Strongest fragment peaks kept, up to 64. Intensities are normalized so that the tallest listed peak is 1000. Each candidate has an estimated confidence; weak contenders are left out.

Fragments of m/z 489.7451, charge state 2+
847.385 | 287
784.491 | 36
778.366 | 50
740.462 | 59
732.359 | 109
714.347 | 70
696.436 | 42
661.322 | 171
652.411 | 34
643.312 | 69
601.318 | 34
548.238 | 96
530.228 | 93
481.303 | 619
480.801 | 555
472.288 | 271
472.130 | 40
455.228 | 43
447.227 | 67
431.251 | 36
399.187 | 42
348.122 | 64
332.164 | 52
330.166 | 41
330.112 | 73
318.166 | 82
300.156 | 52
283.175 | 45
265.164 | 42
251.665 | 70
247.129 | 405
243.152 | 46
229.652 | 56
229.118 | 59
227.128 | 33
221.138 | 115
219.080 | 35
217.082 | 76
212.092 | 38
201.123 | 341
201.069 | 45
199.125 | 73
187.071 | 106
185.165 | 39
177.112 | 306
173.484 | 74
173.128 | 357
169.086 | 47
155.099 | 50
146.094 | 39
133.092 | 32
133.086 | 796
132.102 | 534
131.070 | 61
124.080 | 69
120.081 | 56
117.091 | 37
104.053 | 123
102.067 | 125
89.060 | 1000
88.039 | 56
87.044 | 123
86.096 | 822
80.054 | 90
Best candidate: SLMSEIADL
Match confidence: firm, 99%
PTMs: none
Share of listed intensity explained: 42%
Cleavages seen: 6 of 8
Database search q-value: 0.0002
Assigned peaks: {"y1": 132.102, "y2": 247.129, "y3": 318.166, "y4": 431.251, "y7": 778.366, "b2": 201.123, "b3": 332.164, "b5": 548.238, "b6": 661.322, "b7": 732.359, "b8": 847.385, "y2-H2O": 229.118, "y3-H2O": 300.156, "b5-H2O": 530.228, "b6-H2O": 643.312, "b7-H2O": 714.347, "a2": 173.128, "int MSE-H2O": 330.112, "int SEI": 330.166, "int MSE": 348.122, "imm. L/I": 86.096, "imm. D": 88.039, "imm. M": 104.053}

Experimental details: Sample origin: Homo sapiens. Recorded for this sample: run type: fraction series; strain: SK-N-MC expressing HLA-A*02:01; material: cells; health: Ewing sarcoma; treatment: interferon gamma; dose: 100 IU/mL; time: 24 h; extract: HLA class I peptides (bb7.2 immunoprecipitation); fraction: 1. Protease digestion: not performed. The measurements used Orbitrap Fusion as the mass spectrometer and HCD for fragmentation.